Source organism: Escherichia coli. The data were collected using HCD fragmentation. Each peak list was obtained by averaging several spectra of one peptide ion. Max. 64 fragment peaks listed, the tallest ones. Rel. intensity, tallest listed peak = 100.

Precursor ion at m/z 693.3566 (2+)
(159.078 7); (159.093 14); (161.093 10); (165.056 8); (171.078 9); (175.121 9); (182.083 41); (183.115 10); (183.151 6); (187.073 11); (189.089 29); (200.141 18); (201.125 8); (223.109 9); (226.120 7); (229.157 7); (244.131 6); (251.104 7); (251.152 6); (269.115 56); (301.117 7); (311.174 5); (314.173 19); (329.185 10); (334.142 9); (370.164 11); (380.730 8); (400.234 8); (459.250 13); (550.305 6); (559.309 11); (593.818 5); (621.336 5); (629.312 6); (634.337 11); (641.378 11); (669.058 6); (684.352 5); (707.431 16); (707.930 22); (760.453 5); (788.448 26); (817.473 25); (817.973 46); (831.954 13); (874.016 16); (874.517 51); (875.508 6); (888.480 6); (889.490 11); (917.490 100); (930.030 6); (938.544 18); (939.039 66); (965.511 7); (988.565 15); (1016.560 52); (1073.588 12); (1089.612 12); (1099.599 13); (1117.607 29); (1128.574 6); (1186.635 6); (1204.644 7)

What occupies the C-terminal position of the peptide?
That is tyrosine (Y).

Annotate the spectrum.
y1 +Y = 182.083, y2 +S = 269.115, y3 +T = 370.164, b6 = 641.378, b7 +F = 788.448, b8 +E = 917.490, b8^2+ = 459.250, b9 +V = 1016.560, b10 +T = 1117.607, b10^2+ = 559.309, b11 +S = 1204.644, y2-H2O = 251.104, b10-H2O = 1099.599, b10-H2O^2+ = 550.305, b11-H2O = 1186.635, b11-H2O^2+ = 593.818, a7 = 760.453, a8 = 889.490, a9 = 988.565, a10 = 1089.612, precursor-H2O^2+ = 684.352, int. LTN-H2O = 311.174, int. LTN = 329.185, int. GFE = 334.142

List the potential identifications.
VRLTNGFEVTSY 0.99

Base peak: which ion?
The ion b8 gives the peak at m/z 917.490; it corresponds to the first 8 residues (VRLTNGFE), charge 1+.

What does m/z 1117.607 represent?
m/z: 1117.607 | Ion: b10 | Description: the first 10 residues (VRLTNGFEVT), charge 1+

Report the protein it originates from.
Small ribosomal subunit protein uS12 (rpsL, P0A7S3), residues 55 to 66.

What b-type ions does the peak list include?
b6, b7, b8, b9, b10 and b11.